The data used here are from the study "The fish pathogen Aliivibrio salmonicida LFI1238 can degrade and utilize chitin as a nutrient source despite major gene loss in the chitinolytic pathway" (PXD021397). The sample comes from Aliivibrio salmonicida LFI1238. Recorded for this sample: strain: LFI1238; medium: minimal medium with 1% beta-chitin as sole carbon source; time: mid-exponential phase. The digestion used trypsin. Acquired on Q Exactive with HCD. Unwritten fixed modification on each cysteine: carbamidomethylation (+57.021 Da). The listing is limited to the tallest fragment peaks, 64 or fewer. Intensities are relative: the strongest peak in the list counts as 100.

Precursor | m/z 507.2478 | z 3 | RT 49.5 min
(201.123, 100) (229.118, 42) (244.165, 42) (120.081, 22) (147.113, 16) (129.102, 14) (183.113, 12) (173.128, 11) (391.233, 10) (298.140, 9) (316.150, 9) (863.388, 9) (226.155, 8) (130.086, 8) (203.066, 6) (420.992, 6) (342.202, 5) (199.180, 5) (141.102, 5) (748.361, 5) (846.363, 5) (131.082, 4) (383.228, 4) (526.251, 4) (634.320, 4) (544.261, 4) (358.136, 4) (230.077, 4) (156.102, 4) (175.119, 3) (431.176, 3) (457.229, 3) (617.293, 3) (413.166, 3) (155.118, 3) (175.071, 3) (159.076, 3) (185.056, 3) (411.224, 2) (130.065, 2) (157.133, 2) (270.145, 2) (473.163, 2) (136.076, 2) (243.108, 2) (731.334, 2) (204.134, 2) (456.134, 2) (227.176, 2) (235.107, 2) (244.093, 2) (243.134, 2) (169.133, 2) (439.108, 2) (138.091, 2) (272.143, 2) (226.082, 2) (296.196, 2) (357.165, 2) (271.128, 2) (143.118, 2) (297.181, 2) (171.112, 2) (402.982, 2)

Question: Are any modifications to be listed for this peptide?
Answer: Modifications to report: none.

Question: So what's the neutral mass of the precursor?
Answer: 1518.722 Da, the result of (m/z minus 1.00728) times 3.

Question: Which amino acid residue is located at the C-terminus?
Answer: The residue is lysine (K).

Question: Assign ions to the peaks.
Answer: Imm-F at 120.08; y1-H2O at 129.10; y1-NH3 at 130.09; y1 at 147.11; internal DS-CO at 175.07; internal DS-H2O at 185.06; internal LL-CO at 199.18; a2 at 201.12; internal DS at 203.07; y2-H2O at 226.16; internal LL at 227.18; b2 at 229.12; internal DN at 230.08; internal NQ at 243.11; internal QD at 244.09; y2 at 244.17; internal LDS-H2O at 298.14; internal LDS at 316.15; b3 at 342.20; internal DNQ at 358.14; y3 at 391.23; internal DSID at 431.18; b4 at 457.23; internal DNQD at 473.16; b5-H2O at 526.25; b5 at 544.26; y5-NH3 at 617.29; y5 at 634.32; y6-NH3 at 731.33; y6 at 748.36; y7-NH3 at 846.36; y7 at 863.39

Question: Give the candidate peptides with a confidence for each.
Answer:
* DLLDSIDNQDFPK - 0.99

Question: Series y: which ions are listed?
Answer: y1, y2, y3, y5, y6 and y7.

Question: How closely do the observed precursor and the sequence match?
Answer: Error +0.9 ppm vs. calculated m/z 507.2473.

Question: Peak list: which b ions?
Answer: b2, b3, b4 and b5.

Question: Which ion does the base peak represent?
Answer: At m/z 201.123 the ion is a2, which denotes the first 2 residues (DL), charge 1+, minus CO.